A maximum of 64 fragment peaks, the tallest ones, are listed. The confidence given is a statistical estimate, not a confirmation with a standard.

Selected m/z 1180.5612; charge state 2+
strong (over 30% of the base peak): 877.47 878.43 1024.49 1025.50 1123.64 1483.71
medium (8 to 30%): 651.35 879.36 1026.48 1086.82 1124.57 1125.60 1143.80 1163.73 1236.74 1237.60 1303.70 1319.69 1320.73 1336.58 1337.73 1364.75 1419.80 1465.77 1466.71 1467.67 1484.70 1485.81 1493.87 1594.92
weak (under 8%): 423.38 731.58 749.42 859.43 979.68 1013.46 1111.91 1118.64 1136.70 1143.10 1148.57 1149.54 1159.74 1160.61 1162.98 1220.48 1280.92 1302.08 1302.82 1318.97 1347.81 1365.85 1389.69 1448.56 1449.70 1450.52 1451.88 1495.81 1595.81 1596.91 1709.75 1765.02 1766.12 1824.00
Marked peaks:
y7	877.47
y8	1024.49
y7 13C	878.43
y8 13C	1025.50
b13	1483.71
y9	1123.64
b13 13C	1484.70
b12	1336.58
y13	1594.92
b12-17	1319.69
b12 13C	1337.73
b13-17	1466.71
b13-18	1465.77
y11	1364.75
b11	1237.60
b13-17 13C	1467.67
b12-17 13C	1320.73
y5	651.35
y10	1236.74
y12	1493.87
b11-17	1220.48
y13 13C	1595.81
y11 13C	1365.85
y7-18	859.43
y17^2	1013.46
y19-18^2	1143.10
y15	1765.02
y11-17	1347.81
y15 13C	1766.12
b7-17	749.42
b15	1709.75
y3	423.38
Interpretation: GNYNM[Oxidation]GLTEQIVFPEIDFEK
Probability: 0.99
Mods: oxidation on M5
Theoretical neutral mass: 2359.1042 Da
Bonds covered: 11 of 19
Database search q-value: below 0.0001
Residues the ladder does not order: G1-Y3, N4-M5, G6-L7, P14-E15, I16-D17, F18-K20

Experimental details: Species in the dataset: Bathymodiolus thermophilus and Bathymodiolus azoricus. The sample: material: gill tissue. Proteolysis was carried out with trypsin. Expect fragment mass errors of up to 0.5 m/z.